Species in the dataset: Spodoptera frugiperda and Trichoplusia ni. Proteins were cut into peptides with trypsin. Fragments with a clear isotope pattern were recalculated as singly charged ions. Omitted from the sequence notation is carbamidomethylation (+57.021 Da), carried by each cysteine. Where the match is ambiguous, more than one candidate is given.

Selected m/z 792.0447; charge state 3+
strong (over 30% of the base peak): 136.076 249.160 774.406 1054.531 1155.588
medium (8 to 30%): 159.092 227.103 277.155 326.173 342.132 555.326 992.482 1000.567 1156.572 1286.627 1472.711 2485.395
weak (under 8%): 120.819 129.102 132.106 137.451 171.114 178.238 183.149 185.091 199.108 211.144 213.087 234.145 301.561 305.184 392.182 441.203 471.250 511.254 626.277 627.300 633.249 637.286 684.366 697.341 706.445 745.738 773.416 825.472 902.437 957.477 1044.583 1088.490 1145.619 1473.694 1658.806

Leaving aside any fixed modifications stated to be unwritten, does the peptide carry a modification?
No modification to report.

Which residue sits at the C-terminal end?
Lysine [K].

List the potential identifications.
- LYDPEVGQWMTPSWEHLASK	99%

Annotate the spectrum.
y2 (234.145), y3 (305.184), y5 (555.326), y6 (684.366), y8 (957.477), y9 (1054.531), y10 (1155.588), y11 (1286.627), y12 (1472.711), b2 (277.155), b3 (392.182), b8 (902.437), b9 (1088.490), y1-H2O (129.102), a2 (249.160), int. TP-CO (171.114), int. PS (185.091), int. TP (199.108), int. DP (213.087), int. PE (227.103), int. PEV (326.173), int. DPE (342.132), int. PEVGQ (511.254), immonium Y (136.076), immonium W (159.092)

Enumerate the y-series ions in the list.
y2, y3, y5, y6, y8, y9, y10, y11 and y12.

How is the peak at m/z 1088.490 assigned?
For m/z 1088.490, the assignment is b9: the first 9 residues (LYDPEVGQW), charge 1+.

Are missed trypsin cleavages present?
None were missed.